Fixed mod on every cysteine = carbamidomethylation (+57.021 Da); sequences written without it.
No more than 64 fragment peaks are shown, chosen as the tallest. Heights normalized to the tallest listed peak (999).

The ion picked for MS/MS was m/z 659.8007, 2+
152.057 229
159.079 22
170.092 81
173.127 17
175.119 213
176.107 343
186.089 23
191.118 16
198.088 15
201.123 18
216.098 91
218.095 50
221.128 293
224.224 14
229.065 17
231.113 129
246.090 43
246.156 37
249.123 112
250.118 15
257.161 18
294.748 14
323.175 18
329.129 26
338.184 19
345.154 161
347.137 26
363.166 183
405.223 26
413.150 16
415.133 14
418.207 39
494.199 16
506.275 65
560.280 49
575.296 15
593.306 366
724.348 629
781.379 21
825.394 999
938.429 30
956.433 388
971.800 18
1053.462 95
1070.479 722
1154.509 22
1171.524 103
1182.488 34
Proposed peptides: {"FTNMTMSTMVR": "firm, 99%"}
Modifications: none
Molecular formula: C54H91N15O17S3
Monoisotopic mass: 1317.5879 Da
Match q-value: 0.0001
Source protein: Serine/threonine-protein phosphatase Pgam5, mitochondrial (pgam-5, Q09422)
Protein positions: 136-146
Annotated peaks: 175.119 = y1+; 198.088 = int. TN-H2O; 216.098 = int. TN; 218.095 = int. NM-CO; 221.128 = a2+; 231.113 = b2-H2O+; 246.090 = int. NM; 249.123 = b2+; 257.161 = y2-NH3+; 329.129 = int. TNM-H2O; 345.154 = b3-H2O+; 347.137 = int. TNM; 363.166 = b3+; 405.223 = y3+; 506.275 = y4+; 575.296 = y5-H2O+; 593.306 = y5+; 724.348 = y6+; 825.394 = y7+; 938.429 = y8-H2O+; 956.433 = y8+; 1070.479 = y9+; 1154.509 = y10-NH3+; 1171.524 = y10+

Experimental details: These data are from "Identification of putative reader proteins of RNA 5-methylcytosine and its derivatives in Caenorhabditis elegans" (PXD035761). Organism(s): Caenorhabditis elegans. Sample conditions: material: whole worm lysate, RNA bait pulldown; time: gravid adult; medium: NGM plates with E. coli HB101. The peptides come from proteins digested with trypsin. Measured on Q Exactive. The software merged each recognised isotope cluster into one peak at charge 1.